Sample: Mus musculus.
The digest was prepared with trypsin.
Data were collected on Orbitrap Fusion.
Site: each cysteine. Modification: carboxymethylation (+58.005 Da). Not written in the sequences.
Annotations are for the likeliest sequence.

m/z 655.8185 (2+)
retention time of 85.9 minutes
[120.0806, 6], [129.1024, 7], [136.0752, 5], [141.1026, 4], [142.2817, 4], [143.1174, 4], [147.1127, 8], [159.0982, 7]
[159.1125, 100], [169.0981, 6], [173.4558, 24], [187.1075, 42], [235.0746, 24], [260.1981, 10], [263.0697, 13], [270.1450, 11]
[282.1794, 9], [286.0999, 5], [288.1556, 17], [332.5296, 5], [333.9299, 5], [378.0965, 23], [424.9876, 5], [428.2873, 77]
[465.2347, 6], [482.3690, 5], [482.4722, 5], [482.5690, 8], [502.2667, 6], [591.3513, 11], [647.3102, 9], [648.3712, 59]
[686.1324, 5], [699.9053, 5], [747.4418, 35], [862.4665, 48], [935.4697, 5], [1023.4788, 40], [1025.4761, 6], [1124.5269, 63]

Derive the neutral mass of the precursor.
It is 1309.622 Da, since (m/z − 1.00728) × 2 gives that value.

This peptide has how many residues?
Peptide length = 12 residues.

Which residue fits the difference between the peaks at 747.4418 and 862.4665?
The distance between the peaks is 115.0247, which fits the residue mass of aspartate (D), 115.0269.

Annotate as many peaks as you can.
147.1127: y1 +K
260.1981: y2 +L
428.2873: y4 +PA
591.3513: y5 +Y
648.3712: y6 +G
747.4418: y7 +V
862.4665: y8 +D
1023.4788: y9 +C
1124.5269: y10 +T
187.1075: b2 +SV
288.1556: b3 +T
129.1024: y1-H2O
169.0981: b2-H2O
270.1450: b3-H2O
159.1125: a2
647.3102: parent-NH3++
235.0746: int TC-CO
263.0697: int TC
282.1794: int PAL
378.0965: int TCD
136.0752: imm(Y)

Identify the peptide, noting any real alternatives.
SVTCDVGYPALK 0.99